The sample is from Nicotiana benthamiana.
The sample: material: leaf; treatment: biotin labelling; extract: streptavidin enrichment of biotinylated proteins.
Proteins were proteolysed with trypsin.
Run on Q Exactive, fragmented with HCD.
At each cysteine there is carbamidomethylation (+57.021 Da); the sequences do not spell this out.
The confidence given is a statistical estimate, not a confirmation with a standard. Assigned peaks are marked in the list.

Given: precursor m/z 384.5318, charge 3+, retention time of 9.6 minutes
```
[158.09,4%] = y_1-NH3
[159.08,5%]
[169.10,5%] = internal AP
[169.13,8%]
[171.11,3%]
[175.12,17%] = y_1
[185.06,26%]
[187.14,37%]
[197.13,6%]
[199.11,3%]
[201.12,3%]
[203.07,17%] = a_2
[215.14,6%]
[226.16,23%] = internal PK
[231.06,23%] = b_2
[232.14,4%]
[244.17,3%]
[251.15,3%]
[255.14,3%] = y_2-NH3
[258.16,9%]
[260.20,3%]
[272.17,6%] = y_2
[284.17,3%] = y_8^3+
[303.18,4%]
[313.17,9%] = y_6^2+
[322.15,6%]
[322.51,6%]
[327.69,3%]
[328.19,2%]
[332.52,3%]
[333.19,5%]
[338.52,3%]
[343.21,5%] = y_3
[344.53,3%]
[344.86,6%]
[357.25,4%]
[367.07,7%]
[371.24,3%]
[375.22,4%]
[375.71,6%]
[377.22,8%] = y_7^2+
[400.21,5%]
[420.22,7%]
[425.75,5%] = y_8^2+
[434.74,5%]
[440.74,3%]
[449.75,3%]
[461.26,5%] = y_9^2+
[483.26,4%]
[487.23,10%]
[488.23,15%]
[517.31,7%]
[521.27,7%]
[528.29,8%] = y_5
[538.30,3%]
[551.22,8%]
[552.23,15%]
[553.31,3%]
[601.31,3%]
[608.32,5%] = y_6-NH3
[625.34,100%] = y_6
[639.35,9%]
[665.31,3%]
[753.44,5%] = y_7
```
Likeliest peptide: DDAPKPGQAPR
Estimated confidence: near certain
Competing matches: none
Modifications: none
Molecular formula: C48H78N16O17
Bond coverage: 8 of 10
Neutral mass: 1150.574 Da